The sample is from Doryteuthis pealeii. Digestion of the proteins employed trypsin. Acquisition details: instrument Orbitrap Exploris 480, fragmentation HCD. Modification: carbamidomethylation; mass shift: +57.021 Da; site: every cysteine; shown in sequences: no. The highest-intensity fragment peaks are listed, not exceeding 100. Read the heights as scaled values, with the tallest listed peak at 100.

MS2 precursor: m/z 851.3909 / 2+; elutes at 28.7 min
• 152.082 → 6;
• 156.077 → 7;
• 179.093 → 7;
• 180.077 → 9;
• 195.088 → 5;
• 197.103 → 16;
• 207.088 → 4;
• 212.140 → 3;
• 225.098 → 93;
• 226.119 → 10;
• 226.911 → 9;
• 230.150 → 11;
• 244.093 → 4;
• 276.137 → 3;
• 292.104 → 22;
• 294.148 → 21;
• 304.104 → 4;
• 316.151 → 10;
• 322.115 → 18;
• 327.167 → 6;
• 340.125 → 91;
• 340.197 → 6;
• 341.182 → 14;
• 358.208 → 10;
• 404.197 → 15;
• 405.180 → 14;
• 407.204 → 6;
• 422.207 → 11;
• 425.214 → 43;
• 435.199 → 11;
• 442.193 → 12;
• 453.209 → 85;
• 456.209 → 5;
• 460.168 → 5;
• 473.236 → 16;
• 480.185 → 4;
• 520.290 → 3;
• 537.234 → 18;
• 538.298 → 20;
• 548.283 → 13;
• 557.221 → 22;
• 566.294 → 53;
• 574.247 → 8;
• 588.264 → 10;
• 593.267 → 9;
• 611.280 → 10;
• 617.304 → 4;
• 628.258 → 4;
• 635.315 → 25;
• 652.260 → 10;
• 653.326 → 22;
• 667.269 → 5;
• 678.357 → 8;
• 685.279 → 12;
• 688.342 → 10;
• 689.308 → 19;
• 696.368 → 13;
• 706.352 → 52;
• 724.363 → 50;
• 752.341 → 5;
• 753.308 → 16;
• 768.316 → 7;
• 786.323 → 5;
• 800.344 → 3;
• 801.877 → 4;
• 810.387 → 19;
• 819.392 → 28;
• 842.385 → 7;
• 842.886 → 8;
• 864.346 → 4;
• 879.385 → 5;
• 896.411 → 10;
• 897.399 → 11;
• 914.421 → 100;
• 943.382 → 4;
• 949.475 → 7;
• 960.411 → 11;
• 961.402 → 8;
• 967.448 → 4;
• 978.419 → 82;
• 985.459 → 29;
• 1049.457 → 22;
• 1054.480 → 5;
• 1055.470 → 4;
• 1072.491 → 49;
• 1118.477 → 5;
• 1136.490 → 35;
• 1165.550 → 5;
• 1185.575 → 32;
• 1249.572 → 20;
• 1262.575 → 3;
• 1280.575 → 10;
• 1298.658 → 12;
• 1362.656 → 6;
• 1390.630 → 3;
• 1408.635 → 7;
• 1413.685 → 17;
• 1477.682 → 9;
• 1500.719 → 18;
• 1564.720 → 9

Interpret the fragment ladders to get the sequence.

The 2+ precursor ion, m/z 851.3909, has neutral mass 1700.767 Da.

y series, read from the C-terminus, starting from water plus a proton (19.018):
y2 294.148: +275.130 = a gap, perhaps F + Q, or K + M(+15.99)
y3 422.207: +128.059 = Q
y4 537.234: +115.027 = D
y5 652.260: +115.026 = D
y6 753.308: +101.048 = T
y8 978.419: +225.111 = a gap, perhaps P + Q
y9 1049.457: +71.038 = A
y10 1136.490: +87.033 = S
y11 1249.572: +113.082 = L/I
y12 1362.656: +113.084 = L/I
y13 1477.682: +115.026 = D
y14 1564.720: +87.038 = S
Gap between the last y ion and the whole peptide (MH+): 137.05 = H

Starting from a proton (1.007), the b series reads from the N-terminus:
b2 225.098: +224.091 = a gap, perhaps H + S
b3 340.125: +115.027 = D
b4 453.209: +113.084 = L/I
b5 566.294: +113.085 = L/I
b6 653.326: +87.032 = S
b7 724.363: +71.037 = A
b9 949.475: +225.112 = a gap, perhaps P + Q
b11 1165.550: +216.075 = a gap, perhaps D + T, or E + S
b12 1280.575: +115.025 = D
b13 1408.635: +128.060 = Q
Delta (MH+ - H2O - last b): 275.13 = a gap, perhaps F + Q, or K + M(+15.99)

Reading, N- to C-terminus: HSDLLSA<gap 225.112>TDDQ<gap 275.130> (unresolved stretches are given as masses). Leu and Ile weigh the same, so both are written L.

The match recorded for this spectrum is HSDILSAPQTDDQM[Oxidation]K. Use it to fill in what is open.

Gap 225.112 -> PQ (225.111)
Gap 275.130 -> M[Oxidation]K (275.130)
The peptide's calculated mass is 1700.768 Da.

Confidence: 99%
Marked peaks:
  197.103 a2
  207.088 b2-H2O
  225.098 b2
  226.119 int(PQ)
  230.150 y2-CH4SO
  244.093 int(DQ)
  276.137 y2-H2O
  294.148 y2
  316.151 int(SDI)
  322.115 b3-H2O
  327.167 int(PQT)
  340.125 b3
  358.208 y3-CH4SO
  404.197 y3-H2O
  405.180 y3-NH3
  422.207 y3
  425.214 a4
  435.199 b4-H2O
  442.193 int(PQTD)
  453.209 b4
  460.168 int(QTDD)
  473.236 y4-CH4SO
  537.234 y4
  538.298 a5
  548.283 b5-H2O
  557.221 int(PQTDD)
  566.294 b5
  588.264 y5-CH4SO
  635.315 b6-H2O
  652.260 y5
  653.326 b6
  685.279 int(PQTDDQ)
  689.308 y6-CH4SO
  696.368 a7
  706.352 b7-H2O
  724.363 b7
  753.308 y6
  819.392 precursor-CH4SO++
  842.385 precursor-H2O++
  842.886 precursor-NH3++
  864.346 y7-NH3
  914.421 y8-CH4SO
  949.475 b9
  960.411 y8-H2O
  961.402 y8-NH3
  978.419 y8
  985.459 y9-CH4SO
  1049.457 y9
  1072.491 y10-CH4SO
  1118.477 y10-H2O
  1136.490 y10
  1165.550 b11
  1185.575 y11-CH4SO
  1249.572 y11
  1262.575 b12-H2O
  1280.575 b12
  1298.658 y12-CH4SO
  1362.656 y12
  1390.630 b13-H2O
  1408.635 b13
  1413.685 y13-CH4SO
  1477.682 y13
  1500.719 y14-CH4SO
  1564.720 y14